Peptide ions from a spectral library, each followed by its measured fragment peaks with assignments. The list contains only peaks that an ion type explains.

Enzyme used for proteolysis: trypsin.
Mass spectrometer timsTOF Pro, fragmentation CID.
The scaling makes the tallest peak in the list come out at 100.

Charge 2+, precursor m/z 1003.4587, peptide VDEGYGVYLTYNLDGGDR
[
404.184 [3] "y4"
506.221 [2] "internal YNLD"
536.232 [3] "a5"
564.231 [3] "b5"
632.296 [2] "y6"
692.323 [4] "a7"
720.316 [16] "b7"
746.352 [2] "y7"
831.880 [3] "y15^2"
883.385 [6] "b8"
896.409 [2] "y16^2"
909.413 [3] "y8"
968.464 [1] "a9"
978.453 [2] "b9-H2O"
996.462 [2] "b9"
1010.448 [9] "y9"
1123.536 [7] "y10"
1286.594 [7] "y11"
1385.656 [1] "y12"
1442.694 [4] "y13"
2005.907 [100] "precursor"
]
Assignment confidence: 0.99